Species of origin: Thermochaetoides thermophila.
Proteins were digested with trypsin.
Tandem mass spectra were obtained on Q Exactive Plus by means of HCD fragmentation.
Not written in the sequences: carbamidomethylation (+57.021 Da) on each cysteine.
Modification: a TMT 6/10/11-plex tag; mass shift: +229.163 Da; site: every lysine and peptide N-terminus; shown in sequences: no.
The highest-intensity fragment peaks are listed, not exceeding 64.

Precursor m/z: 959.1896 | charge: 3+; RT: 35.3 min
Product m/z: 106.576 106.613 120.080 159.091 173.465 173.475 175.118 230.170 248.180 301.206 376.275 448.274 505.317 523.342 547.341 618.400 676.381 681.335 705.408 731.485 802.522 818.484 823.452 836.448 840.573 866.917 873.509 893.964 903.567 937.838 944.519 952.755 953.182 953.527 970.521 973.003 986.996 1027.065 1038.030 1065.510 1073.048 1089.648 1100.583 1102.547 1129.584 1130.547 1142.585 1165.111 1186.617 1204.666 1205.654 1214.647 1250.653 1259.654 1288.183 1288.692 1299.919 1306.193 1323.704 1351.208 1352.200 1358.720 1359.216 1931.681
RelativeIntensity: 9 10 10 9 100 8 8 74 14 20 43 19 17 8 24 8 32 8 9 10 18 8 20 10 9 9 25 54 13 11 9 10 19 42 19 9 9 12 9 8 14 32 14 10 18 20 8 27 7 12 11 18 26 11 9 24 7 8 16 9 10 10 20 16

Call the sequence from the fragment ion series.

The 3+ precursor at m/z 959.1896 corresponds to a neutral mass of 2874.547 Da.

y series, read from the C-terminus, starting from water plus a proton (19.018):
y1 376.275: +357.257 = K(+229.16)
y2 505.317: +129.042 = E
y3 618.400: +113.083 = L/I
y4 731.485: +113.085 = L/I
y5 802.522: +71.037 = A
y6 903.567: +101.045 = T
y7 1089.648: +186.081 = W
y8 1204.666: +115.018 = D
Going from the last y ion to the whole peptide (MH+): 1670.89 = residues not identified by this step

b series | from N-terminus | start H+ (1.007):
b1 301.206: +300.199 = A with the terminal +229.16
b2 448.274: +147.068 = F
b3 547.341: +99.067 = V
b4 676.381: +129.040 = E
b5 823.452: +147.071 = F
b6 970.521: +147.069 = F
b7 1130.547: +160.026 = C(+57.02)

Across the two ladders, b 1130.547 to the complement of y 1204.666: 541.35 = residues not identified by this step

The steps fix AFVEFFC<541.35>DWTALLEK, where a mass stands for residues that they leave open. Mass does not tell L from I, so L stands for either.

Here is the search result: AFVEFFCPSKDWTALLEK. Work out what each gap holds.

- PSK(+229.16): calculated 541.343, observed 541.35
Its calculated mass is 2874.560 Da, and the precursor gives 2874.547.

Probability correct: 0.99
Fragment ions:
230.170  intact tag
893.964  b11^2+
376.275  y1
953.527  y12^2+
676.381  b4
1089.648  y7
1165.111  y15^2+
1250.653  b17^2+
873.509  y11^2+
1288.692  y17^2+ 13C
547.341  b3
301.206  b1
823.452  b5
1130.547  b7
970.521  b6
953.182  precursor-H2O^3+
448.274  b2
802.522  y5
1214.647  y16^2+
1129.584  b15^2+
505.317  y2
1073.048  b14^2+
1100.583  y14^2+
903.567  y6
1204.666  y8
1027.065  y13^2+
1205.654  y16-H2O^2+
731.485  y4
836.448  b10^2+
120.080  immonium F
1102.547  a7
986.996  b12^2+
1288.183  y17^2+
159.091  immonium W
944.519  y12-H2O^2+
618.400  y3